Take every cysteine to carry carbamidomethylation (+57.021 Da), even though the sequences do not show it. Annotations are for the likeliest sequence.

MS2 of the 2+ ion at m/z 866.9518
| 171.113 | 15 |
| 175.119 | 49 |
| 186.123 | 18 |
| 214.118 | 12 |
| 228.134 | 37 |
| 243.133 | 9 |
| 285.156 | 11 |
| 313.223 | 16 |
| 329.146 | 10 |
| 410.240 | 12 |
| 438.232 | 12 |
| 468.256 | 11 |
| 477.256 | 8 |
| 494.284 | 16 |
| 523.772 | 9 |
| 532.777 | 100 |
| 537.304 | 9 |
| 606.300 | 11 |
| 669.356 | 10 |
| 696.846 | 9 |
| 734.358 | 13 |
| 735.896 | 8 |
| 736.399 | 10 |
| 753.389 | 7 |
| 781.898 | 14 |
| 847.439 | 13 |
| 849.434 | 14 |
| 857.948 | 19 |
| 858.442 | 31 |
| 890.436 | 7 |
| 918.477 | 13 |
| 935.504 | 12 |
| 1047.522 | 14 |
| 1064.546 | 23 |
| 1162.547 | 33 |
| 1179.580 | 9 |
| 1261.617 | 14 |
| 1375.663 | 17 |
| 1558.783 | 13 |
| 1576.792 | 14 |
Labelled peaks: y1 = 175.119 | y3 = 494.284 | y7 = 935.504 | y7++ = 468.256 | y8 = 1064.546 | y8++ = 532.777 | y9 = 1179.580 | y11++ = 696.846 | y12++ = 753.389 | y13++ = 781.898 | b2 = 171.113 | b3 = 228.134 | b7 = 669.356 | b14 = 1558.783 | y3-NH3 = 477.256 | y4-NH3 = 606.300 | y5-NH3 = 734.358 | y6-NH3 = 847.439 | y7-NH3 = 918.477 | y8-NH3 = 1047.522 | y8-H2O++ = 523.772 | y9-NH3 = 1162.547 | y10-NH3 = 1261.617 | y11-NH3 = 1375.663 | b5-NH3 = 438.232 | b6-NH3 = 537.304 | prec-H2O++ = 857.948 | prec-NH3++ = 858.442 | internal NV-CO = 186.123 | internal NV = 214.118 | internal GLN = 285.156 | internal NVD = 329.146
ID: GLGLNVDEALQEYRR
Chance of being right: 99%
Other possibilities: none close
Modifications: none; Calculated mass: 1731.8904 Da; Precursor error: -0.8 ppm; Matched intensity: 87%; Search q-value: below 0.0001; Source protein: DNA-directed RNA polymerase subunit beta (rpoB, Q5LMQ5); Position in protein: 1155-1169; Organism: Ruegeria pomeroyi; Neutral mass: 1731.889 Da

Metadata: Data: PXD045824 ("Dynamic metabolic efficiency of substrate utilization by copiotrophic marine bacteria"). The study covers Alteromonas macleodii and Ruegeria pomeroyi DSS-3. Recorded for this sample: strain: DSS-3; material: cells; medium: glucose + acetate. enzyme=trypsin. Source instrument: Orbitrap Fusion.